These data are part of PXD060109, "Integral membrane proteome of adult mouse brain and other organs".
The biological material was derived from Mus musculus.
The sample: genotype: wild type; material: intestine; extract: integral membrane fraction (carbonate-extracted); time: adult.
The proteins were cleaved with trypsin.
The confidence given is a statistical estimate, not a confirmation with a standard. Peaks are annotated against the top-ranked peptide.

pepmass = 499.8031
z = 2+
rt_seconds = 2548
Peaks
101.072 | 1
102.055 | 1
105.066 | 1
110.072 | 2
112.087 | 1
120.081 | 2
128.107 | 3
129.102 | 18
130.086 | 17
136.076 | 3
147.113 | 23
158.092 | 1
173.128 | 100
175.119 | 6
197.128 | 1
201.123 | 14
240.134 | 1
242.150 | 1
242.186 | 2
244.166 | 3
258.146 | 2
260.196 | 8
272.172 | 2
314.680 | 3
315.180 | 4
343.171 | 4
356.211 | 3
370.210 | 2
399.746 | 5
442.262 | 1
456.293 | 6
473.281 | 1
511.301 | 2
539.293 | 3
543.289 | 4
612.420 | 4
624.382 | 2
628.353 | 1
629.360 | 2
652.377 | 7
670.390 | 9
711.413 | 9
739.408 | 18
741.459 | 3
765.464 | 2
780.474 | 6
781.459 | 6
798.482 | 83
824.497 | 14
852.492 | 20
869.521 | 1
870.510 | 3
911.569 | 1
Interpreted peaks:
147.113,y1
260.196,y2
612.420,y5
741.459,y6
798.482,y7
399.746,y7^2
911.569,y8
456.293,y8^2
201.123,b2
258.146,b3
543.289,b5
739.408,b7
370.210,b7^2
852.492,b8
129.102,y1-H2O
130.086,y1-NH3
242.186,y2-H2O
780.474,y7-H2O
781.459,y7-NH3
240.134,b3-H2O
173.128,a2
711.413,a7
824.497,a8
197.128,int PV
343.171,int GER
102.055,imm(E)
112.087,imm(R-NH3)
Candidate peptides:
* SIGERPVLK [very strong]
Mods: none; Monoisotopic mass: 997.5920 Da; Explained intensity: 84%; Backbone bonds with an ion: 7 of 8; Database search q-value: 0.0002; Protein match: Protein FAM3B (Fam3b, Q9D309); Location: 46-54; Organism: Mus musculus; Order not shown by the fragments: P6-V7